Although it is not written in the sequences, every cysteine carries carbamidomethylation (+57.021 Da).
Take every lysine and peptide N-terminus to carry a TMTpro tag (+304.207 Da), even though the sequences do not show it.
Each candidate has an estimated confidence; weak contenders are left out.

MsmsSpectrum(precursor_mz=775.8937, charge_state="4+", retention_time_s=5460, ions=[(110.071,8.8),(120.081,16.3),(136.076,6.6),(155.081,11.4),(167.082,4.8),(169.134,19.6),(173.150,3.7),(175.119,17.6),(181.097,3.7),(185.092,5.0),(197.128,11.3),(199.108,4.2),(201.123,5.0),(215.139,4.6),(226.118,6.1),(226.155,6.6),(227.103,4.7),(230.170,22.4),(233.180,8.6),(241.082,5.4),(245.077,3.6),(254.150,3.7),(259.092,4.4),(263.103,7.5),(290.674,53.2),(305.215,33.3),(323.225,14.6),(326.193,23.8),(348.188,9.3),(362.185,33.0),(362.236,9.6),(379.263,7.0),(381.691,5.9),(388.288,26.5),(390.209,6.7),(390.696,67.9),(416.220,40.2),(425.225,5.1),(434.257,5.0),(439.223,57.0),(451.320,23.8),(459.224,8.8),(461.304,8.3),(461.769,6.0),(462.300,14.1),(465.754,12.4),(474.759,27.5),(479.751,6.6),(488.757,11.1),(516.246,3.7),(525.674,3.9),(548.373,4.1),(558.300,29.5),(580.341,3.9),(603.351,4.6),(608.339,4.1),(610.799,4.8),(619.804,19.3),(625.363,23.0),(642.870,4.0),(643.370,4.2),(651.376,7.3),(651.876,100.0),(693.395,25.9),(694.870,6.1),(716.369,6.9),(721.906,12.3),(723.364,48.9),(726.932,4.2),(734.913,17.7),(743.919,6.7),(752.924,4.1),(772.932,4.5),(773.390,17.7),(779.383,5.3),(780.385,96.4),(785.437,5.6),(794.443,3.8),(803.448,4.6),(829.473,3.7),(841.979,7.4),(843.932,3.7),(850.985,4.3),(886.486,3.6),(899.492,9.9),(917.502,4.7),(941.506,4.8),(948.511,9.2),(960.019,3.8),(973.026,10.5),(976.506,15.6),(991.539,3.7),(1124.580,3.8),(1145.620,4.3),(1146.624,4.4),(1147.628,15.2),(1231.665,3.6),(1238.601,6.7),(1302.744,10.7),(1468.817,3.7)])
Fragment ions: 175.12 is y1 +R; 390.21 is y4 +GSA; 558.30 is y6 +PA; 716.37 is y8 +GT; 773.39 is y9 +G; 603.35 is y10++ +K; 1302.74 is y11 +P; 651.88 is y11++; 752.92 is y13++ +TT; 803.45 is y14++ +T; 917.50 is y16++ +DL; 362.24 is b1 +G; 642.87 is y11-H2O++; 693.40 is y12-H2O++; 743.92 is y13-H2O++; 794.44 is y14-H2O++; 850.99 is y15-H2O++; 226.12 is internal-PAG; 254.15 is internal-GPV; 459.22 is internal-PVFD; 120.08 is immonium F; 136.08 is immonium Y; 305.22 is intact tag; 643.37 is y11-H2O++ iso1
Best match: GM(+15.99)Y(+79.97)DGPVFDLTTTPKGGTPAGSAR
Probability correct: 85%
Competing matches: GM(+15.99)YDGPVFDLTTT(+79.97)PKGGTPAGSAR (prob. 5%)
The peaks do not settle the modification site.
Modified residues: oxidation on M2 and phosphorylation on Y3
Chemical formula: C120[13C]14H213N30[15N]4O45PS
Precursor mass error: +7.2 ppm
Explained intensity: 25%
Backbone bonds with an ion: 11 of 23
Precursor neutral mass: 3099.546 Da
Order not shown by the fragments: M2-F8, D9-L10, G17-T18, P19-A20, G21-A23

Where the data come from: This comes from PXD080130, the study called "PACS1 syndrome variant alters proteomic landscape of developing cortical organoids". Taxon: Homo sapiens. Conditions of this sample: material: cortical organoids. Protein cleavage by trypsin. Note that the data were acquired on Orbitrap Fusion Lumos with HCD fragmentation.